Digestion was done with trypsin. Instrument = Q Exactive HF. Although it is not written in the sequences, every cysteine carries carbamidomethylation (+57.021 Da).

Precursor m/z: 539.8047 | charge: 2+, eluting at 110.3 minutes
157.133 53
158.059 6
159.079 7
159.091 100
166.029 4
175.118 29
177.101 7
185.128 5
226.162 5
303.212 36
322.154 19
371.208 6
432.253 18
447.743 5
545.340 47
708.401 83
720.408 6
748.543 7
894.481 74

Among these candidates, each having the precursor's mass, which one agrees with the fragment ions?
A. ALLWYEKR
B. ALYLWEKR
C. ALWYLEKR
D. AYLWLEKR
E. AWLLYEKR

Candidate C, ALWYLEKR. A count of matched b and y ions gives 6 for A, 6 for B, 9 for C, 4 for D and 5 for E.

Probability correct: 0.99
Ion assignments: immonium W = 159.091, y5 = 708.401, y6 = 894.481, a2 = 157.133, y4 = 545.340, y2 = 303.212, y1 = 175.118, y3 = 432.253, b3 = 371.208, y6²⁺ = 447.743, b2 = 185.128